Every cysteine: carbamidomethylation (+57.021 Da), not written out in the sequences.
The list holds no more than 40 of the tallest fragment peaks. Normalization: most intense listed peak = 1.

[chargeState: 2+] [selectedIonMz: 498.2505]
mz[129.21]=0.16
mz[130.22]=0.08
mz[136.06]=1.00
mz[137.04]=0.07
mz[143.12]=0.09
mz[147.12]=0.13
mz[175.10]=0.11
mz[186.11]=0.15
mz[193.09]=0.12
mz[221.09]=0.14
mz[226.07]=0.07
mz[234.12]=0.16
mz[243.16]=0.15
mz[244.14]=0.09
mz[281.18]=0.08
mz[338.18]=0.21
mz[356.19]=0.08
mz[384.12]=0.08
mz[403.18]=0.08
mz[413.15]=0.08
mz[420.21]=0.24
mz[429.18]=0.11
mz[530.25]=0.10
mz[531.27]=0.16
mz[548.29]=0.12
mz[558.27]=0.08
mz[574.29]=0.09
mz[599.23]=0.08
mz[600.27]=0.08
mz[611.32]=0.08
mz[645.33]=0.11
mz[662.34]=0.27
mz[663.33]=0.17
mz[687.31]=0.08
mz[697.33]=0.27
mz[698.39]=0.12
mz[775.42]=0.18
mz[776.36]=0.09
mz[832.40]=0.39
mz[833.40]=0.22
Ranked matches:
* YGINQWSK (prob. 0.99)
PTMs: none | Chemical formula: C46H66N12O13 | Mass error: -0.8 ppm | Matched intensity: 42% | Backbone bonds with an ion: 7 of 7 | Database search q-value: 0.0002
Labelled peaks: 147.12 y1, 193.09 a2, 221.09 b2, 234.12 y2, 403.18 y3-NH3, 420.21 y3, 530.25 y4-H2O, 531.27 y4-NH3, 548.29 y4, 558.27 b5-H2O, 645.33 y5-NH3, 662.34 y5, 775.42 y6, 776.36 y6 13C, 832.40 y7, 833.40 y7 13C

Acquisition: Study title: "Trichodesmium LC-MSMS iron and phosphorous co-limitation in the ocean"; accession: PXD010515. The sample is from Trichodesmium erythraeum IMS101. Protease used: trypsin. The measurements were made on Orbitrap Fusion. Fragment masses are of low resolution, good to about 0.5 m/z.